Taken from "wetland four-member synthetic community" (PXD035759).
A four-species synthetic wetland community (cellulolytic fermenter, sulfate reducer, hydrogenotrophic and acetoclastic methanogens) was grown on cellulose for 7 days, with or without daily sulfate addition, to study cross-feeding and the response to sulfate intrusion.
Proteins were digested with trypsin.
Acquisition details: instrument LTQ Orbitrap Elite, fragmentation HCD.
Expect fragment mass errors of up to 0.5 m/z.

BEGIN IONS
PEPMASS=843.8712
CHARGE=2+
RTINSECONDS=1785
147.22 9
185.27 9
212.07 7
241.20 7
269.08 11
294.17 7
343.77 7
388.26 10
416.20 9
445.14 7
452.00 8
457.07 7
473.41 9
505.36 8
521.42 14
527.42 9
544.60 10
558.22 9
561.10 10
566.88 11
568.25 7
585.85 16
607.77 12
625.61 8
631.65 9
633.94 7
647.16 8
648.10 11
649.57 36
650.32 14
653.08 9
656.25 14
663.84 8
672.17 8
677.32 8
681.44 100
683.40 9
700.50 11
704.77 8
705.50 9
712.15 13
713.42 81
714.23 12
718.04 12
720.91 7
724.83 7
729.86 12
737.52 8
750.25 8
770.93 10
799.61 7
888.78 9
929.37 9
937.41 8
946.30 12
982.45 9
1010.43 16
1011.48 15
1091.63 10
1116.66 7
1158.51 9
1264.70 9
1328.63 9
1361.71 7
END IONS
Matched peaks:
| m/z | ion |
|---|---|
| 147.22 | y1 |
| 294.17 | y2 |
| 521.42 | y4 |
| 1010.43 | y9 |
| 607.77 | y11(2+) |
| 1328.63 | y13 |
| 713.42 | y14(2+) |
| 416.20 | b5 |
| 473.41 | b6 |
| 677.32 | b8 |
| 388.26 | a5 |
| 445.14 | a6 |
Possible identities:
  GGFPGGGFGGNM[+15.9949]NNLM[+15.9949]K	firm, 99%
Modifications: oxidation on M12 and oxidation on M16 | Elemental formula: C71H107N21O23S2 | Organism: Ruminiclostridium cellulolyticum | Observed mass: 1685.728 Da | Order not fixed by the main ion series: G1-F3, G7-F8, G9-N13, N14-L15